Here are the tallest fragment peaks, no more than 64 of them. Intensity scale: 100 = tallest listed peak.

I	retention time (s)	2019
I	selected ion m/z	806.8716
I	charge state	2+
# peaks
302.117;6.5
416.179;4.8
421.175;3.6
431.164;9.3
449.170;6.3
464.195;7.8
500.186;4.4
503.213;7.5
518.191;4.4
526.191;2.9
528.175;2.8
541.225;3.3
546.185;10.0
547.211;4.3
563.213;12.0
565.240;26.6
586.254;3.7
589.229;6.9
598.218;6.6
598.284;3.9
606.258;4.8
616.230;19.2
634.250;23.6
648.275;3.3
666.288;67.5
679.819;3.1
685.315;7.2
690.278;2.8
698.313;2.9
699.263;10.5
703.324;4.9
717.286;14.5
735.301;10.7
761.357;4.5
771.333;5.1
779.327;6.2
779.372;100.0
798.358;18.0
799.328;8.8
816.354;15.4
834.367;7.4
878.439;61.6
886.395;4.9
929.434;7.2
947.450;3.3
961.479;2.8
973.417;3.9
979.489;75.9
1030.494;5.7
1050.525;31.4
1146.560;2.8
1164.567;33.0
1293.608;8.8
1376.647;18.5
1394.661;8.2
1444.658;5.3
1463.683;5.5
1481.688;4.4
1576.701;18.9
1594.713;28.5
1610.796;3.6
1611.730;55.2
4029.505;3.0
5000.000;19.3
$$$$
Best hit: MSTENATVLTTC[+57.0215]ER
Assignment confidence: 99%
Other candidates: none close
Modified residues: carbamidomethylation on C12
Formula: C63H109N19O26S2
Calculated monoisotopic mass: 1611.7233 Da
Cleavages seen: 11 of 13
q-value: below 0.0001
Measured neutral mass: 1611.729 Da
Fragment annotation: 302.117 -> b3-H2O, 416.179 -> internal-TENA, 421.175 -> a4, 431.164 -> b4-H2O, 449.170 -> b4, 464.195 -> y3, 546.185 -> b5-NH3, 563.213 -> b5, 565.240 -> y4, 606.258 -> a6, 634.250 -> b6, 648.275 -> y5-H2O, 666.288 -> y5, 717.286 -> b7-H2O, 735.301 -> b7, 761.357 -> y6-H2O, 779.372 -> y6, 798.358 -> precursor-NH3(2+), 816.354 -> b8-H2O, 834.367 -> b8, 878.439 -> y7, 929.434 -> b9-H2O, 947.450 -> b9, 961.479 -> y8-H2O, 979.489 -> y8, 1030.494 -> b10-H2O, 1050.525 -> y9, 1146.560 -> y10-H2O, 1164.567 -> y10, 1293.608 -> y11, 1376.647 -> y12-H2O, 1394.661 -> y12, 1463.683 -> y13-H2O, 1481.688 -> y13

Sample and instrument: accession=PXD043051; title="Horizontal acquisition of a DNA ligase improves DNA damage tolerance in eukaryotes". Organism: Adineta vaga. Experimental condition: material: whole animal soluble protein extract. Enzyme: trypsin. Data acquired on timsTOF Pro.